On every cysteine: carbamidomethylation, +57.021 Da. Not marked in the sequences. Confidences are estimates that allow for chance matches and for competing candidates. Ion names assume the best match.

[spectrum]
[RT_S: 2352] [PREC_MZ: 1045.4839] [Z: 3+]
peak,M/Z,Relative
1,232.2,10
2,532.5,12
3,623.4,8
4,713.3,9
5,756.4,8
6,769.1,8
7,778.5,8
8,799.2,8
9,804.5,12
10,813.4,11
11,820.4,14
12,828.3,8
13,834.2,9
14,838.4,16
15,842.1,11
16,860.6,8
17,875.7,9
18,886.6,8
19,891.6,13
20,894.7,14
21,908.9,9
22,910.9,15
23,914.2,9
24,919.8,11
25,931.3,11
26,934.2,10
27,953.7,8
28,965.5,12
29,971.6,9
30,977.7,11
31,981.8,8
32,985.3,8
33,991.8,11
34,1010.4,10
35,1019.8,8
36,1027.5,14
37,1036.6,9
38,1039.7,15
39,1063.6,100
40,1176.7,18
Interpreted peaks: {"232.2": "y2 +GR", "623.4": "y5 +YID", "838.4": "y7 +NT", "1063.6": "y9 +PQ", "532.5": "y9++", "1176.7": "y10 +L", "991.8": "y17++", "1036.6": "b19++", "1027.5": "b19-H2O++", "820.4": "b15++ or y7-H2O", "1039.7": "parent-H2O+++"}
Candidate peptides:
1. GADALAYLYNTQQDDDGFLPQNTYIDGR (0.60)
Precursor neutral mass: 3133.430 Da

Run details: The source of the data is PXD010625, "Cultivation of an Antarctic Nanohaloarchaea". Experimental condition: run type: fraction series; organism: Candidatus Nanohaloarchaeum antarcticus with Halorubrum lacusprofundi (enrichment co-culture); material: cells (whole cell protein extract); extract: SDS-PAGE gel slice, in-gel trypsin digest; fraction: gel slice 175-315 kDa. Peptides were generated by digestion with trypsin. For these measurements the instrument was Orbitrap Fusion Lumos. Fragments were measured at unit resolution, so match them within 0.5 m/z.